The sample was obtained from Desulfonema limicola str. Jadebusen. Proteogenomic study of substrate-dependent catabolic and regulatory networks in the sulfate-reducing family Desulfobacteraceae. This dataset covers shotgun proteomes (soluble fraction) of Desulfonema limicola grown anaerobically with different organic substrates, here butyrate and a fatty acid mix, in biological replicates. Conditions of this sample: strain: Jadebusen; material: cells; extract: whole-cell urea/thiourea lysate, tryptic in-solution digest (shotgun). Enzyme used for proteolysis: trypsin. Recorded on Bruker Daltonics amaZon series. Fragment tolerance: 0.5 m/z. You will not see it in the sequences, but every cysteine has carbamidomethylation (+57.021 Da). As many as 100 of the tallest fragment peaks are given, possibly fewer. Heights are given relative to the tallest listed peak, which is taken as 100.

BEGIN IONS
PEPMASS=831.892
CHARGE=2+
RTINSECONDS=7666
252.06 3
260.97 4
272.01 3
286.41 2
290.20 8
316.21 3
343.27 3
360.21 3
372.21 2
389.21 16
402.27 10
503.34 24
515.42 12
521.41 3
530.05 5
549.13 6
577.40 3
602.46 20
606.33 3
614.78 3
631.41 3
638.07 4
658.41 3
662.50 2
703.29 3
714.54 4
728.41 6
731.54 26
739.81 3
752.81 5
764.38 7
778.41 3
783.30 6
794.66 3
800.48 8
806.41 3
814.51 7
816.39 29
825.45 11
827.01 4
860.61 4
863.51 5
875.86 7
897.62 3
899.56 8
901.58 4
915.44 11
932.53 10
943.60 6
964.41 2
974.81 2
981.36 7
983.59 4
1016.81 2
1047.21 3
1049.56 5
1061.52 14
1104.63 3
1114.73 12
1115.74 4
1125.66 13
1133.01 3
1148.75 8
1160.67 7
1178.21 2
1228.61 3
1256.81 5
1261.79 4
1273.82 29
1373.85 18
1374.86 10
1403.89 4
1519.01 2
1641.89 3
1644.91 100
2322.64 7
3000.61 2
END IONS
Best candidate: CEVCGNIVEVLEGGK
Certainty: 99%
Modifications: only the fixed ones
Matched intensity: 43%
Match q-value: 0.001
Protein match: Desulfoferrodoxin (dfx, A0A975B5G4)
Organism: Desulfonema limicola
Neutral mass: 1661.769 Da
Assigned peaks: 290.20 [b_2], 389.21 [b_3], 503.34 [y_5], 521.41 [a_4], 602.46 [y_6], 606.33 [b_5], 638.07 [y_12^2], 703.29 [b_6-NH3], 714.54 [y_7-NH3], 731.54 [y_7], 816.39 [b_7-NH3], 915.44 [b_8-NH3], 932.53 [b_8], 943.60 [y_9], 1061.52 [b_9], 1114.73 [y_11], 1115.74 [y_11+i], 1160.67 [b_10], 1273.82 [b_11], 1373.85 [y_13], 1374.86 [y_13+i]